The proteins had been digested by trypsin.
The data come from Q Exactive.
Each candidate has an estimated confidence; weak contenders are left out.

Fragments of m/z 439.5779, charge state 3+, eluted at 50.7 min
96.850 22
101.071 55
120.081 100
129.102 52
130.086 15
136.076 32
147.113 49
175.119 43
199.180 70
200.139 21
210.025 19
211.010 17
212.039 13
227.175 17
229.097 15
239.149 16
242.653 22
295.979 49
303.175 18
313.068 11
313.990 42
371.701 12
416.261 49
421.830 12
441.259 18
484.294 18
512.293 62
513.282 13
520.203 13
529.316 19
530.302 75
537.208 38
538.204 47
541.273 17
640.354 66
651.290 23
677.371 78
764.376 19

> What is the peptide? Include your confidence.
VRQGAQFNIQR
Match confidence: high

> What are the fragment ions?
101.071 imm. Q; 120.081 b2-NH3²⁺; 175.119 y1; 239.149 b2-NH3; 303.175 y2; 416.261 y3; 441.259 b4; 512.293 b5; 513.282 y4-NH3; 530.302 y4; 640.354 b6; 677.371 y5

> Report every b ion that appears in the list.
b4, b5 and b6.

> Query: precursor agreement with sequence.
The theoretical value, m/z 439.5776, yields a relative error of +0.7 ppm.

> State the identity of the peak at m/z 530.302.
The ion y4 accounts for m/z 530.302: the last 4 residues (NIQR), charge 1+.

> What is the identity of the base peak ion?
At m/z 120.081: b2-NH3²⁺, corresponding to the first 2 residues (VR), charge 2+ after loss of ammonia.